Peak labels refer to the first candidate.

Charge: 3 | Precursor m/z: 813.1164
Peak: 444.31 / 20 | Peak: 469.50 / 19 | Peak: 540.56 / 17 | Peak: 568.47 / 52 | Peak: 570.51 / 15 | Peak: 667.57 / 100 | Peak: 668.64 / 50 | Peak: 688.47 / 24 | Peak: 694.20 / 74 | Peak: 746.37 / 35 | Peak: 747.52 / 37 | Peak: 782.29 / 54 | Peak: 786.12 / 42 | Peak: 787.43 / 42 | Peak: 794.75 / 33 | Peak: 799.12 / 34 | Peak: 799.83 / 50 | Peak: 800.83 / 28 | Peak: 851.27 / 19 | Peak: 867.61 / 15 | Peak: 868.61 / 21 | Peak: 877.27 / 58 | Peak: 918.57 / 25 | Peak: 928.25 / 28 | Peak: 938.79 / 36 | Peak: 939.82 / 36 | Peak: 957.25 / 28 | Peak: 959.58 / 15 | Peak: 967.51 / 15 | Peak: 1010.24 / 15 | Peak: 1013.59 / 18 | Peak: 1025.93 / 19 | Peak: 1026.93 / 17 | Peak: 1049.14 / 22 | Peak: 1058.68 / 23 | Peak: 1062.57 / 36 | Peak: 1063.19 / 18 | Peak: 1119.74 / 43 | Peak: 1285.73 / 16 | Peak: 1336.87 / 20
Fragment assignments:
mz,ion
444.31,b_4
469.50,y_4
568.47,y_5
667.57,y_6
668.64,y_6 isotope
694.20,b_12++
786.12,b_14++
787.43,b_7
867.61,y_8
877.27,b_16-H2O++
938.79,y_9
1013.59,b_9-NH3
Rank 1: [+43.0058]-LDGDVLMKDVQEIATVVVPKPK
Confidence: speculative, 35%
Close rivals: something unlisted - fair, 65%
Measured neutral mass: 2436.327 Da

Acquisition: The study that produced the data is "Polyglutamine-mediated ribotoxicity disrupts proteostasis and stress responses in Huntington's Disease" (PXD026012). Species listed for the study: Homo sapiens and Mus musculus. Sample details: method: CID, ion trap MS/MS peak list (MaxQuant). The digesting enzyme was trypsin. MS2 resolution: low (0.5 m/z tolerance).